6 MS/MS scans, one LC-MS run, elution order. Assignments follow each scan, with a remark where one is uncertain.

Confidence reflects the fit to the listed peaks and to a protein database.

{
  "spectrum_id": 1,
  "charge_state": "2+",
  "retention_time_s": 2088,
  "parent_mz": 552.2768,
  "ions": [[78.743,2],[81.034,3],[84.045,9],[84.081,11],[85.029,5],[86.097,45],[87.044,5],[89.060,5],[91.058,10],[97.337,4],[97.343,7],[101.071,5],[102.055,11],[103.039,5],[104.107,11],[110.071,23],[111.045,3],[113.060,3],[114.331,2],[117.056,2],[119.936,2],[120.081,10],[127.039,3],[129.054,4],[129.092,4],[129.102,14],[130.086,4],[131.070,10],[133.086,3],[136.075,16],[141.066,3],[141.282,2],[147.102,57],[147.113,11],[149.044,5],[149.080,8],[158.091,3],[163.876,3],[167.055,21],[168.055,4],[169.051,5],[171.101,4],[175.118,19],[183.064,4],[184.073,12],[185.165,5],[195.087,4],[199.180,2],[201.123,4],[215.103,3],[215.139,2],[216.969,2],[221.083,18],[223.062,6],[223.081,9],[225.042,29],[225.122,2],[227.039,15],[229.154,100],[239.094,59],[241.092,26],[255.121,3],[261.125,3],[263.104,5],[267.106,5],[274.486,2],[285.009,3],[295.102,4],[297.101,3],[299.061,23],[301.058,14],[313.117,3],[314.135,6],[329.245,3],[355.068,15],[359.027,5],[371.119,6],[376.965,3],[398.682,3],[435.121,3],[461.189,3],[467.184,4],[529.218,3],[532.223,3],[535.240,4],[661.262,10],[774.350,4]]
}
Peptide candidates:
1. GHHEAELTPL - 0.98
Precursor mass error: -1.5 ppm
Matched intensity: 27%
Marked peaks:
84.045 → immonium E-H2O
86.097 → immonium L/I
102.055 → immonium E
110.071 → immonium H
195.087 → b2
229.154 → y2
314.135 → b3-H2O
461.189 → b4
467.184 → int(HEAE)
532.223 → b5
661.262 → b6
774.350 → b7

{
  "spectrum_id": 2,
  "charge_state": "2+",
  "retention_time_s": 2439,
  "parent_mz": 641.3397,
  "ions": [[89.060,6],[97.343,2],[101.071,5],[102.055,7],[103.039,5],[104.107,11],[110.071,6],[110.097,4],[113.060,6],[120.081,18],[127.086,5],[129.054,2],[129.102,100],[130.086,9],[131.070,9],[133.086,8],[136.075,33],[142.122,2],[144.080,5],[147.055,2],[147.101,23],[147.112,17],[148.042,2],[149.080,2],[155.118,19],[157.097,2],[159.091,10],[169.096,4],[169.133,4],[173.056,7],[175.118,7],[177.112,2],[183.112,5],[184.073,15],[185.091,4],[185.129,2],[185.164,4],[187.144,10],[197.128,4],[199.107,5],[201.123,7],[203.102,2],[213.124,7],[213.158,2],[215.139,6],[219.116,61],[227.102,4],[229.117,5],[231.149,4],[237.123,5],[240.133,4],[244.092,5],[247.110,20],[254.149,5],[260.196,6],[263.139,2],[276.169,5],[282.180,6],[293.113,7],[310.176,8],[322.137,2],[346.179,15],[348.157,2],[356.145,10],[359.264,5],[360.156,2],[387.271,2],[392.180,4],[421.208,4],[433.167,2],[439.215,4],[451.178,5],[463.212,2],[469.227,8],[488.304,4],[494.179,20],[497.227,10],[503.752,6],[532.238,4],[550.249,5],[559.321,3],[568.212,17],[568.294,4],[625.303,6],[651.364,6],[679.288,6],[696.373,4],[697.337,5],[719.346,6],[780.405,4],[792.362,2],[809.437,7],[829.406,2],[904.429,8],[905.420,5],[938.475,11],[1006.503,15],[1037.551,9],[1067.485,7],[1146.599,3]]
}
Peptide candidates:
1. FKPEELVEYK - 0.80
Marked peaks:
102.055 → immonium E
120.081 → immonium F
129.102 → y1-H2O
130.086 → y1-NH3
136.075 → immonium Y
147.112 → y1
276.169 → b2
310.176 → y2
421.208 → y3-H2O
439.215 → y3
503.752 → y8 2+
568.294 → b9 2+
651.364 → y5
780.405 → y6
1006.503 → y8

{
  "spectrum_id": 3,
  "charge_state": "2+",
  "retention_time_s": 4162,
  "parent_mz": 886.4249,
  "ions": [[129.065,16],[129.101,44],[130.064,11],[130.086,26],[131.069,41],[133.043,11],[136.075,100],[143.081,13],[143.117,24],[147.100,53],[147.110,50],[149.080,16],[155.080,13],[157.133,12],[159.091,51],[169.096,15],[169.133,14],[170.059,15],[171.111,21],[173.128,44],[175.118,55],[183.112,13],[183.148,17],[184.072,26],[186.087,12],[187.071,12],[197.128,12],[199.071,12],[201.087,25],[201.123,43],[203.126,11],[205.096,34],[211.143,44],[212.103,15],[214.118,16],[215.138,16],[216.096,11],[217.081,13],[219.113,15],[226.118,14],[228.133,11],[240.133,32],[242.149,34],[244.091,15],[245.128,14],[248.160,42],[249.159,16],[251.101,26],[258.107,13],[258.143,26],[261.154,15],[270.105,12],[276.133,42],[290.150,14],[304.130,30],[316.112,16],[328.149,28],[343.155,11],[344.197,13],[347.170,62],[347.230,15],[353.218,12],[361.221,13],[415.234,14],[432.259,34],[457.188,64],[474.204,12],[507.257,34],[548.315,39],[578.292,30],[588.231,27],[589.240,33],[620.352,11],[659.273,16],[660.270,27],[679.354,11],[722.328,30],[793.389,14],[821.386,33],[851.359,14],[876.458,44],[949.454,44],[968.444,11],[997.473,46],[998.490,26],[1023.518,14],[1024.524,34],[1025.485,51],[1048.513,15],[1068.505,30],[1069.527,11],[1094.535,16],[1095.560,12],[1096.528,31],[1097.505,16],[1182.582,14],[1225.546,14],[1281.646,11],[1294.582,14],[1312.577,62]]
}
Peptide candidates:
1. AAFGLS[+27.9949]EAGFNTAC[+57.0215]VTK - 0.60
2. AAFGLSEAGFNT[+27.9949]AC[+57.0215]VTK - 0.10
Marked peaks under the best match:
129.101 → y1-H2O
130.086 → y1-NH3
133.043 → immonium C(cam)
143.081 → b2
147.110 → y1
248.160 → y2
290.150 → b3
347.170 → b4
347.230 → y3
507.257 → y4
578.292 → y5
679.354 → y6
793.389 → y7
997.473 → y9
1068.505 → y10
1294.582 → y12-H2O
1312.577 → y12

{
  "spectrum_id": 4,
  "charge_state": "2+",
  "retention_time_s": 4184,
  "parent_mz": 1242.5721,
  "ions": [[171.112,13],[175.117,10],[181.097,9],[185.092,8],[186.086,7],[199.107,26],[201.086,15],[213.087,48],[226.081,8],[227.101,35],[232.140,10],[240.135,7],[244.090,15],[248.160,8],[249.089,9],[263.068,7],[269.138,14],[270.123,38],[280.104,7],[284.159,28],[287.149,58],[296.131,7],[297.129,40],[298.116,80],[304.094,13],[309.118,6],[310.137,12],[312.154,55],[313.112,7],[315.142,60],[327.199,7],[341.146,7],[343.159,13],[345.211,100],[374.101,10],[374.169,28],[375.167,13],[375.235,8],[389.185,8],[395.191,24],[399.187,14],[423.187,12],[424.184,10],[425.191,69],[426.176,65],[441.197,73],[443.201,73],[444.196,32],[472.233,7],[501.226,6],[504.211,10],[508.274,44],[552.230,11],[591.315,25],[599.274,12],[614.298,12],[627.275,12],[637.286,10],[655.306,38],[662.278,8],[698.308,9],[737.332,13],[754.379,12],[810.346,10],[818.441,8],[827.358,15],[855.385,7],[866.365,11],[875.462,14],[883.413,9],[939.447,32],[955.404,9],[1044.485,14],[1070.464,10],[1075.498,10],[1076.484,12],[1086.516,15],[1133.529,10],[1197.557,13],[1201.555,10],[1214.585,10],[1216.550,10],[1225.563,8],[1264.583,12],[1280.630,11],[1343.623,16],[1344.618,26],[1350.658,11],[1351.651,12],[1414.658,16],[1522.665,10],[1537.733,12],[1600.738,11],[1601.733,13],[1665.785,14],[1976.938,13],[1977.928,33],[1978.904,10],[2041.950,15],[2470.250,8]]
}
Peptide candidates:
1. QWQPDVEWAEQFGGAVM[+15.9949]YPTK selected as M+1 - 0.99
Matched intensity: 65%
Marked peaks:
171.112 → int(AV)
181.097 → int(PT-H2O)
185.092 → int(PD-CO)
186.086 → int(GGA)
199.107 → int(PT)
201.086 → int(AE)
213.087 → int(PD)
248.160 → y2
287.149 → a2
297.129 → b2-H2O
298.116 → b2-NH3
312.154 → int(PDV)
315.142 → b2
327.199 → y3-H2O
341.146 → int(QPD)
345.211 → y3
375.167 → int(GAVM[+15.9949])
425.191 → b3-H2O
426.176 → b3-NH3
441.197 → int(PDVE)
443.201 → b3
508.274 → y4
599.274 → y11-NH3 2+
627.275 → int(PDVEW)
637.286 → y5-H2O
655.306 → y5
698.308 → int(PDVEWA)
737.332 → b6-NH3
754.379 → y6
818.441 → y8-CH4SO
866.365 → b7-NH3
875.462 → y9-CH4SO
939.447 → y9
1076.484 → y19-NH3 2+
1086.516 → y10
1197.557 → y11-NH3
1214.585 → y11
1343.623 → y12
1344.618 → y12 isotope
1350.658 → y13-CH4SO
1351.651 → y13-CH4SO isotope
1414.658 → y13
1600.738 → y14
1601.733 → y14 isotope
1665.785 → y15-CH4SO
1976.938 → y18-CH4SO
1977.928 → y18-CH4SO isotope

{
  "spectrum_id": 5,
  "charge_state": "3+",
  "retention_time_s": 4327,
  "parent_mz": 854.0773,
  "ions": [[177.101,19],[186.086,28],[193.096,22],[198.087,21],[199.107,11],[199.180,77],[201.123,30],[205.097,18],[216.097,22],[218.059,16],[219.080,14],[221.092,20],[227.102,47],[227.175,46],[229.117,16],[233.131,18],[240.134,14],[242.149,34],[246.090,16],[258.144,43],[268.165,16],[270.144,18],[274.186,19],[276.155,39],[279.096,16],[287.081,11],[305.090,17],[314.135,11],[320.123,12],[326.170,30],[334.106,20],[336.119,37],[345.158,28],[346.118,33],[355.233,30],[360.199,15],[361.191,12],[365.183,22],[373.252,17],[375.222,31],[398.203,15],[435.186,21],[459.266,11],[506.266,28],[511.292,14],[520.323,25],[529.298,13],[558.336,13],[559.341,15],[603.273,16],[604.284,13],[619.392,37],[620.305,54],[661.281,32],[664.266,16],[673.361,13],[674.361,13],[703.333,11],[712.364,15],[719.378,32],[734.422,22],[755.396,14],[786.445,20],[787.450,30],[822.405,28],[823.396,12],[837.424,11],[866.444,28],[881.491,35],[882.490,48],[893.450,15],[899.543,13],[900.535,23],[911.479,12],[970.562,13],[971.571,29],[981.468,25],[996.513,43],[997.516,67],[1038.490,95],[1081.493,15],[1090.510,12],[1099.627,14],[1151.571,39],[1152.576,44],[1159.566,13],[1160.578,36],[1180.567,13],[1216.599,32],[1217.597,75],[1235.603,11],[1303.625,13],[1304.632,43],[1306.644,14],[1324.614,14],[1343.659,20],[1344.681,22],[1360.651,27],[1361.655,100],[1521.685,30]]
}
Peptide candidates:
1. ILQSSPEVGYDAM[+15.9949]LGDFVNMVEK selected as M+2 - 0.99
Matched intensity: 34%
Marked peaks:
199.180 → a2
227.175 → b2
258.144 → y2-H2O
276.155 → y2
314.135 → int(SPE)
320.123 → int(GDF)
326.170 → int(PEV)
334.106 → int(DAM[+15.9949])
336.119 → int(GYD)
345.158 → int(VNM)
355.233 → b3
375.222 → y3
435.186 → int(VGYD)
506.266 → y4
511.292 → b5-H2O
529.298 → b5
603.273 → y5-NH3
620.305 → y5
661.281 → int(PEVGYD)
719.378 → y6
755.396 → b7
866.444 → y7
911.479 → b9
981.468 → y8
1038.490 → y9
1151.571 → y10
1152.576 → y10 isotope

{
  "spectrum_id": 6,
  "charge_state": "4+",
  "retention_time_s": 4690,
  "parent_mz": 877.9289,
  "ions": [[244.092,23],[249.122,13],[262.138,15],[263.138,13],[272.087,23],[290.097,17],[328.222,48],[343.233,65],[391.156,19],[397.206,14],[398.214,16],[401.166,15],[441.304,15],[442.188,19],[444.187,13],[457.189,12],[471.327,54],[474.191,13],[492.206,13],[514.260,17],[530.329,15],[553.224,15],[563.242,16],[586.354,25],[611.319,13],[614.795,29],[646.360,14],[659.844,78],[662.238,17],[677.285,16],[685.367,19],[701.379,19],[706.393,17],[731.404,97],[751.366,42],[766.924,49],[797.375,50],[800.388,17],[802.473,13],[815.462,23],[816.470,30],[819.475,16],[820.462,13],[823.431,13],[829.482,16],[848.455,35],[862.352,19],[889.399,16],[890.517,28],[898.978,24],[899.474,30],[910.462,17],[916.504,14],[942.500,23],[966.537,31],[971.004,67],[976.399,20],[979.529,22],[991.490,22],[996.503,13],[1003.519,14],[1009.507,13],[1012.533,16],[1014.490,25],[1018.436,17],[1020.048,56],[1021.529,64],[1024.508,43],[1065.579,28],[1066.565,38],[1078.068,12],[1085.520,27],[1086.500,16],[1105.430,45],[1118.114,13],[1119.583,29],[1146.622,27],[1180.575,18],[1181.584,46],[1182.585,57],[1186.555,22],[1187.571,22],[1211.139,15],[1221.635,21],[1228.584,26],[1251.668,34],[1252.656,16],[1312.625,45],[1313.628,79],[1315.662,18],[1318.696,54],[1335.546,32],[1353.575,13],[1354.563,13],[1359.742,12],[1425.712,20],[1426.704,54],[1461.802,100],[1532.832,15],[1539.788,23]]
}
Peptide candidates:
1. VEGDTC[+57.0215]SLNEFTITGSTYAPIGEVHKDDKPVK selected as M+1 - 0.99
Matched intensity: 36%
Marked peaks:
343.233 → y3
397.206 → int(PIGE)
401.166 → b4
471.327 → y4
492.206 → int(NEFT)
586.354 → y5
662.238 → b6
701.379 → y6
731.404 → y13 2+
766.924 → y14 2+
829.482 → y7
848.455 → y15 2+
862.352 → b8
898.978 → y16 2+
899.474 → y16 2+ isotope
942.500 → y17 2+
966.537 → y8
971.004 → y18 2+
976.399 → b9
1012.533 → y19-H2O 2+
1021.529 → y19 2+
1078.068 → y20 2+
1105.430 → b10
1119.583 → y21-H2O 2+
1251.668 → y11
1335.546 → b12-H2O
1353.575 → b12
1461.802 → y13
1532.832 → y14

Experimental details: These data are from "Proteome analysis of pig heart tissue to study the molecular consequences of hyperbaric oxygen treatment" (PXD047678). Species sampled: Sus scrofa domesticus. Heart tissue minced, Triton X-100 extraction into pellet (myofilaments) and supernatant, SDS solubilisation, FASP digestion, C18/SCX stage-tip fractionation; nanoLC-MS/MS on Q Exactive, C18 column, data-dependent acquisition, positive mode. Enzyme: trypsin. Peptides were fragmented with HCD and the spectra were recorded on Q Exactive.